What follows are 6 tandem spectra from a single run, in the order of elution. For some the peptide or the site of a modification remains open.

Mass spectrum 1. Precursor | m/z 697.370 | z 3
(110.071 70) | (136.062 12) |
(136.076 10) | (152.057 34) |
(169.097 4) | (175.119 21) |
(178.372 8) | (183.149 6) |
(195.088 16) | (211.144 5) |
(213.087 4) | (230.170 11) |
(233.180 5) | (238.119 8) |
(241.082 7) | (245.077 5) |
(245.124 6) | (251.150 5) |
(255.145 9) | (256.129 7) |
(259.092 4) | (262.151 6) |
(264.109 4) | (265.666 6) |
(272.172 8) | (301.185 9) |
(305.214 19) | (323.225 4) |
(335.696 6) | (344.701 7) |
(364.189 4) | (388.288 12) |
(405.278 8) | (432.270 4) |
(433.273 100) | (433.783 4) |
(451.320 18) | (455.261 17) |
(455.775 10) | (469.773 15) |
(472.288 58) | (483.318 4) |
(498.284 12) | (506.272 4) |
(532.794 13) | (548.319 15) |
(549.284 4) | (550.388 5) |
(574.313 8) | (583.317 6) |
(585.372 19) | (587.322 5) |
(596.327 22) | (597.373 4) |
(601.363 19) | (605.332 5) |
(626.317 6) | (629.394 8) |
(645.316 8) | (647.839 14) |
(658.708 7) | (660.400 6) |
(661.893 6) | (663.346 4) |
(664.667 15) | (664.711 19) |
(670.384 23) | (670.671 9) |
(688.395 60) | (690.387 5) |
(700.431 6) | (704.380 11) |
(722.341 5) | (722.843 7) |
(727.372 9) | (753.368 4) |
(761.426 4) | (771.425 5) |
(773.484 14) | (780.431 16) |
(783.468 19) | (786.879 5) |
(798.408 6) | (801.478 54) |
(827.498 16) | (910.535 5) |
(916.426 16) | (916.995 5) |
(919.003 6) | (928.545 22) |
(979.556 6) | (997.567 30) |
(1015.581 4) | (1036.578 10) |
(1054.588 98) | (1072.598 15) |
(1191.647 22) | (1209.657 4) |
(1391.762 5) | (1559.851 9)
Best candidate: (+304.21)-QPASLHGS(+79.97)TELLPLSR
Confidence in the match: high, 98%
Chemical formula: C82[13C]7H150N23[15N]2O30P | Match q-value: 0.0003 | Order not shown by the fragments: P2-A3, E10-L11, P13-L14
Fragment annotation:
433.273 b1
1054.588 y10-H3PO4
110.071 immonium H
688.395 b4
472.288 y4
801.478 b5
997.567 y9-H3PO4
670.384 b4-H2O
1191.647 y11-H3PO4
596.327 y11-H3PO4++
928.545 y8
175.119 y1
783.468 b5-H2O
305.214 intact tag
585.372 y5
664.711 p-H3PO4+++
601.363 b3
455.261 y4-NH3
195.088 HG internal
827.498 y7
780.431 y15-H3PO4++
469.773 b6++
773.484 a5
647.839 b10-H3PO4++
532.794 b8-H3PO4++
498.284 b7++
704.380 b11-H3PO4++
455.775 y8-H2O++
1559.851 y15-H3PO4
238.119 PAS-H2O internal
405.278 a1
645.316 y11++
256.129 PAS internal
245.124 y2-NH3
660.400 a4
262.151 y2
183.149 LP-CO internal
583.317 b9-H3PO4++
211.144 LP internal
910.535 y8-H2O
1391.762 y13-H3PO4
251.150 LH internal
753.368 b11++
506.272 PASLH internal
169.097 PA internal

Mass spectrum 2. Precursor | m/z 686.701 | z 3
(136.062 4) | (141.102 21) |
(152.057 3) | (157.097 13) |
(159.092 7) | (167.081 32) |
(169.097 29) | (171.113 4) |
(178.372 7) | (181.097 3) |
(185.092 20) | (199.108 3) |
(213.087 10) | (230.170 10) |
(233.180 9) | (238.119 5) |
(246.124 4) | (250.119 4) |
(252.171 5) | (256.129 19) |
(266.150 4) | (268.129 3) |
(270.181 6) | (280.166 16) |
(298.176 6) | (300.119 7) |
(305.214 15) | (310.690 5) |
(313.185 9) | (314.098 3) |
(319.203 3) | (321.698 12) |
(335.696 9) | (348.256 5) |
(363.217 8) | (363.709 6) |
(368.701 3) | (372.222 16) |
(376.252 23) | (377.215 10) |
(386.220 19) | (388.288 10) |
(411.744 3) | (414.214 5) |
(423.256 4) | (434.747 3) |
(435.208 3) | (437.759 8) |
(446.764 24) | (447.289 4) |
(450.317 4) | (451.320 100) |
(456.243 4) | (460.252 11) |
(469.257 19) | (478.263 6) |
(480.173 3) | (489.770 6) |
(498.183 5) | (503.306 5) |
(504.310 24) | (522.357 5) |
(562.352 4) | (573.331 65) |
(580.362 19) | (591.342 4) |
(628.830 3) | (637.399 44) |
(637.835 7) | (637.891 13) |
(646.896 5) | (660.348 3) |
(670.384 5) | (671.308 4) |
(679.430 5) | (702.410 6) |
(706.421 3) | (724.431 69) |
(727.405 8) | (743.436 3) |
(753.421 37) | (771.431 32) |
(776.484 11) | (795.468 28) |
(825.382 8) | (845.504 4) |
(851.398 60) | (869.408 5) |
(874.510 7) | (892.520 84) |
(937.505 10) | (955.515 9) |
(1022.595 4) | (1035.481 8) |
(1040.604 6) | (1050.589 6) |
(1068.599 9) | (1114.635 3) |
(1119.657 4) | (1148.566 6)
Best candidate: (+304.21)-AQS(+79.97)PTPSLPASWK(+304.21)
Confidence in the match: high, 99%
Chemical formula: C78[13C]14H147N18[15N]4O28P | Order not shown by the fragments: P4-T5, P6-S7
Fragment annotation:
451.320 y1
892.520 y5
724.431 y3
573.331 b3-H3PO4
851.398 b5-H2O
637.399 y2
167.081 PS-H2O internal
771.431 b5-H3PO4
169.097 PA internal
795.468 y4
446.764 y5++
504.310 b2
376.252 b1
141.102 PA-CO internal
185.092 PS internal
256.129 PAS internal
280.166 PSL-H2O internal
305.214 intact tag
157.097 PS-CO internal
955.515 b7-H3PO4
1068.599 b8-H3PO4
1035.481 b7-H2O
437.759 y5-H2O++
159.092 immonium W
874.510 y5-H2O
298.176 PSL internal
1148.566 b8-H2O
503.306 y6++
238.119 PAS-H2O internal
310.690 y2-NH3++
670.384 b4-H3PO4
869.408 b5
348.256 a1
671.308 b3
171.113 PT-CO internal
706.421 y3-H2O
319.203 y2++
181.097 PT-H2O internal
199.108 PT internal

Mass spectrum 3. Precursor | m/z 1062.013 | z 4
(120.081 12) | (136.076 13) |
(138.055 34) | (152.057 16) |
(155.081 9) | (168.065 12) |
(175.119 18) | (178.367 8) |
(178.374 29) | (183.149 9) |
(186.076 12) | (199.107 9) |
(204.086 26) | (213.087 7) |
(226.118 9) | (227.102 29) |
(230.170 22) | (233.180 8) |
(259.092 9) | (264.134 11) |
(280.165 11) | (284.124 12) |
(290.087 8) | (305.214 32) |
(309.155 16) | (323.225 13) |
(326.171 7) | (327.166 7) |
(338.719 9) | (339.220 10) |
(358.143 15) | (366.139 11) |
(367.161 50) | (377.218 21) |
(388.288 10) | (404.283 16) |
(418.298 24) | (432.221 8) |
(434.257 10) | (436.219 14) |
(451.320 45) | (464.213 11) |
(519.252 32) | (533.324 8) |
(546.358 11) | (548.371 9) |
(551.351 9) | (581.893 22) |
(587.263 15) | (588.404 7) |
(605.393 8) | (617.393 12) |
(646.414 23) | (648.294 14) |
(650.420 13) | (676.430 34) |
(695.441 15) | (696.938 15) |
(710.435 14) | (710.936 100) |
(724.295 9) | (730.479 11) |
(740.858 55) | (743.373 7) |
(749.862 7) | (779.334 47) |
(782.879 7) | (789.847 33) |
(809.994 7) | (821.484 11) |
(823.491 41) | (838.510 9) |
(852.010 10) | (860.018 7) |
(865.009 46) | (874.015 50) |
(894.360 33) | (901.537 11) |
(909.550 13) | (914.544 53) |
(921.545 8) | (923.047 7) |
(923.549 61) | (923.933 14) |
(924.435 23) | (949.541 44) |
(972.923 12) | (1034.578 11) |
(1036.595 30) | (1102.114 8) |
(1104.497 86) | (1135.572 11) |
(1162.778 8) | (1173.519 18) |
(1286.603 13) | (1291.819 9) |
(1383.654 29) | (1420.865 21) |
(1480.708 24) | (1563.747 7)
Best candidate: (+304.21)-LQALK(+304.21)EEPQTVPEMPGET(+79.97)PPLS(+79.97)PIDMESQER
Confidence in the match: high, 99%
Chemical formula: C165[13C]14H294N40[15N]4O65P2S2 | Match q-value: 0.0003 | Order not shown by the fragments: P8-Q9, P12-E13, P15-T18, P19-S22, P23-I24, Q29-E30
Fragment annotation:
710.936 b7++
1104.497 y9
923.549 b11++
740.858 y13-H3PO4++
914.544 b11-H2O++
874.015 b10++
779.334 y6
865.009 b10-H2O++
823.491 b9++
894.360 y7
789.847 y13++
305.214 intact tag
519.252 y4
1036.595 b13++
227.102 EP internal
1383.654 y12-H3PO4
418.298 b1
1480.708 y13-H3PO4
646.414 b6++
581.893 b5++
1420.865 b7
1173.519 y10-H3PO4
175.119 y1
309.155 PQT-H2O internal
587.263 y10-H3PO4++
358.143 PEM internal
648.294 y5
1286.603 y11-H3PO4
617.393 b3
972.923 y17-H3PO4++
284.124 PGE internal
730.479 b4
546.358 b2
226.118 PQ internal
199.107 EP-CO internal
1291.819 b6
155.081 PG internal
259.092 EE internal
1102.114 b14++
1162.778 b5
432.221 y3
327.166 PQT internal
326.171 VPE internal

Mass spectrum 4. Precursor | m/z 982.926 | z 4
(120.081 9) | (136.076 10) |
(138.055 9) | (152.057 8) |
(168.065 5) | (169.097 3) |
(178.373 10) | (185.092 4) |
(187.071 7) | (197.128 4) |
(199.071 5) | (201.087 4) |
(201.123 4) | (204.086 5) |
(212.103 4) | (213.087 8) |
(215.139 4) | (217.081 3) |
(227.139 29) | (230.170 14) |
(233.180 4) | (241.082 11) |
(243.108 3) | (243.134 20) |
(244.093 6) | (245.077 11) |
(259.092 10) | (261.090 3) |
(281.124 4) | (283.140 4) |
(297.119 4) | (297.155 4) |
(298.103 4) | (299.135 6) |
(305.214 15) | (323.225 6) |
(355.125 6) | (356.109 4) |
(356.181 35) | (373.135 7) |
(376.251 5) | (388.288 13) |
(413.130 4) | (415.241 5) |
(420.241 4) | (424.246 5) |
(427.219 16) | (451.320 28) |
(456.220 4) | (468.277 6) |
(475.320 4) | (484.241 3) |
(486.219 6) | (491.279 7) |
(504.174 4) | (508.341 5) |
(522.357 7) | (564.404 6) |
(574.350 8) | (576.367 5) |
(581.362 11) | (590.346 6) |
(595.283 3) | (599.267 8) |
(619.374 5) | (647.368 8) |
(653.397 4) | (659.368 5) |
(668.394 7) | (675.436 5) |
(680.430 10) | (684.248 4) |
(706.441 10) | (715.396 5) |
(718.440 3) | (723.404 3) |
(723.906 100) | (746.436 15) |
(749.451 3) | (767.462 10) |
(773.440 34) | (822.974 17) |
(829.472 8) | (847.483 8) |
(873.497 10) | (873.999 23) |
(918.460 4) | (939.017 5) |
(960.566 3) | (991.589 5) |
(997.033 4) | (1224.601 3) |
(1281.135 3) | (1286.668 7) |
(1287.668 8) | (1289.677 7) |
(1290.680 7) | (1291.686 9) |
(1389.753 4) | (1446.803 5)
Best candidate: (+42.01)-ALEAGDMEEGQLS(+79.97)DS(+79.97)DSDMTVVPSDRPLQMAK(+304.21)
Confidence in the match: very low, 35%
Alternative assignments: (+42.01)-ALEAGDMEEGQLS(+79.97)DSDS(+79.97)DMTVVPSDRPLQMAK(+304.21) (very low, 25%); (+42.01)-ALEAGDMEEGQLSDS(+79.97)DS(+79.97)DMTVVPSDRPLQMAK(+304.21) (very low, 25%)
Fragment annotation for the leading candidate:
723.906 y10++
356.181 b3
773.440 y11++
227.139 b2
451.320 y1
822.974 y12++
427.219 b4
305.214 intact tag
873.497 y13++
574.350 y7++
599.267 b6
373.135 EAGD internal
522.357 y2
244.093 AGD internal
939.017 y14++
1446.803 y10
991.589 y6
715.396 y10-NH3++
456.220 PSDR internal
653.397 y3
484.241 b5

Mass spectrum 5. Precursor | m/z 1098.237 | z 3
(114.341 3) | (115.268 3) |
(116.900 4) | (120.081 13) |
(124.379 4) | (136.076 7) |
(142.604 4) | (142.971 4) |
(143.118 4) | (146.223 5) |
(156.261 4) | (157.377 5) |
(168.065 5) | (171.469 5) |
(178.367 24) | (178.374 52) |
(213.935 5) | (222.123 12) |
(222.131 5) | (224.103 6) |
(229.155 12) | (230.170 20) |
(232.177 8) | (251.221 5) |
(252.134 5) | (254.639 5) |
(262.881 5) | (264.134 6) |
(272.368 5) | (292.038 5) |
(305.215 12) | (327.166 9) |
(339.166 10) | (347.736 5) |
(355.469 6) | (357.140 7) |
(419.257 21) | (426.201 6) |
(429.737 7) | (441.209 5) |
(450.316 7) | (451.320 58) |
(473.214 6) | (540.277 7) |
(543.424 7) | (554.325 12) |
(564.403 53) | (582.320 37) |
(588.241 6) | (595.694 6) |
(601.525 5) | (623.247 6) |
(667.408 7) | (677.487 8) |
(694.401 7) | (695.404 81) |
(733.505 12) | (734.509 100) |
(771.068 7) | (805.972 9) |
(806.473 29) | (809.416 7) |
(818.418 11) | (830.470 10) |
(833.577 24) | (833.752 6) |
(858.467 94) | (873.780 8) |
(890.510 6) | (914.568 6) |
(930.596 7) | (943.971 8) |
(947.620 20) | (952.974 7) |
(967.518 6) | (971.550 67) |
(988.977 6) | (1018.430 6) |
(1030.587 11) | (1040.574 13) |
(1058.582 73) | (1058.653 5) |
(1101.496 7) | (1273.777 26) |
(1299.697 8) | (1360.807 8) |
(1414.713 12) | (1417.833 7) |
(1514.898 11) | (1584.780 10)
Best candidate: (+304.21)-NYLYLSPSGNTS(+79.97)PPGSPTQNVGLLK(+304.21)
Confidence in the match: fairly high, 85%
Alternative assignments: (+304.21)-NYLYLSPSGNT(+79.97)SPPGSPTQNVGLLK(+304.21) (very low, 10%)
Chemical formula: C132[13C]14H233N32[15N]4O47P | Order not shown by the fragments: P7-G9, N10-S12, P17-Q19
Fragment annotation for the leading candidate:
734.509 y4
858.467 b4
695.404 b3
1058.582 b6
971.550 b5
451.320 y1
564.403 y2
582.320 b2
806.473 y13++
1273.777 y9
833.577 y5
419.257 b1
947.620 y6
1040.574 b6-H2O
305.215 intact tag
554.325 a2
1514.898 y12
1030.587 a6
339.166 PPGS internal
830.470 a4
327.166 PTQ internal
677.487 y3
1360.807 y10
1299.697 b9
540.277 PTQNV internal
930.596 y6-NH3
1417.833 y11
136.076 immonium Y
667.408 a3
441.209 PTQN internal
1058.653 y7-NH3
252.134 PPG internal

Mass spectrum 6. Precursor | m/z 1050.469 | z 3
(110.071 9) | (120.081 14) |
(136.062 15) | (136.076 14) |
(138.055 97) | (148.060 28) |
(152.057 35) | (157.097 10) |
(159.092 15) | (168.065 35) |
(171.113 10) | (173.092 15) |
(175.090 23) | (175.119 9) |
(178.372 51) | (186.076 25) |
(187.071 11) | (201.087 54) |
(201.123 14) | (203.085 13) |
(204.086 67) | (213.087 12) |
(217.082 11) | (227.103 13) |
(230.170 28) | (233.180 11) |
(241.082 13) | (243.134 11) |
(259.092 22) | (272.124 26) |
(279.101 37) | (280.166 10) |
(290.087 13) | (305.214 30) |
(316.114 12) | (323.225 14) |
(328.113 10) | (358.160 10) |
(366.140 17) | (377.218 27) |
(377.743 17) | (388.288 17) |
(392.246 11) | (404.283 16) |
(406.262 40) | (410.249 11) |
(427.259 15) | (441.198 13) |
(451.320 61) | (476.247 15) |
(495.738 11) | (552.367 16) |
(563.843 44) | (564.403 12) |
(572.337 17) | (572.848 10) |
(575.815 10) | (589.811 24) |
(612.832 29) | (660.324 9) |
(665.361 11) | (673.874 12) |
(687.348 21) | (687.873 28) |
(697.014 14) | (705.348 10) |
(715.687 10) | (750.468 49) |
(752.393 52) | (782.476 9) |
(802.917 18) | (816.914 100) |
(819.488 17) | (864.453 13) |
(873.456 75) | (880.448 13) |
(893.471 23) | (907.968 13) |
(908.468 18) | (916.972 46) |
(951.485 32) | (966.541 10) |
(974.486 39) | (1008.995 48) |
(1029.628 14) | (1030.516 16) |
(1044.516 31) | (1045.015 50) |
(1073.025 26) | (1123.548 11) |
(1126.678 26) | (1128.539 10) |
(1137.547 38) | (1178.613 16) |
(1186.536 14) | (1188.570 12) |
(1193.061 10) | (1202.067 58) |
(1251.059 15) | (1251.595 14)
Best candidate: (+304.21)-SC(+57.02)LLDREPVEELSDS(+79.97)AGEEVAEAME
Confidence in the match: fairly high, 95%
Chemical formula: C120[13C]7H207N30[15N]2O54PS2 | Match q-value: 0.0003 | Order not shown by the fragments: C2-L3, L4-D5, R6-E7, P8-V9, S15-E18, V20-A23
Fragment annotation:
816.914 b11++
873.456 b12++
1202.067 b19-H3PO4++
752.393 b10++
1045.015 b16-H3PO4++ 13C
1008.995 b15-H3PO4++
916.972 b13++
974.486 b14++
1137.547 b18-H3PO4++
279.101 y2
1044.516 b16-H3PO4++
305.214 intact tag
687.873 b9++
148.060 y1
272.124 AEA internal
1073.025 b17-H3PO4++
589.811 b7++
893.471 b5
908.468 b13-H2O++ 13C
1178.613 b7
1251.059 b19++
1251.595 b20-H3PO4++
1186.536 b18++
864.453 b12-H2O++
907.968 b13-H2O++
316.114 GEE internal
665.361 b3
392.246 b1
358.160 VEE internal

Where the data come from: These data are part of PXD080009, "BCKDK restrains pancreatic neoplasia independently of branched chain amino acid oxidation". Organism(s): Mus musculus. Mouse pancreas tissue from a KRAS G12D PanIN model was analysed to study the role of BCKDK and BCKDH complex loss in pancreatic neoplasia. Phosphopeptides were enriched and quantified with TMT 16-plex labelling. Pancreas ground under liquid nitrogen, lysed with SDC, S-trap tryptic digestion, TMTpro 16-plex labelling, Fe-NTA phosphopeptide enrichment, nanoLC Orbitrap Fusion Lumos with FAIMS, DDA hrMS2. Sample conditions: material: pancreas tissue; extract: phosphopeptide enrichment (Fe-NTA). The proteins underwent trypsin digestion. Fragmentation by HCD; spectra measured on Orbitrap Fusion Lumos.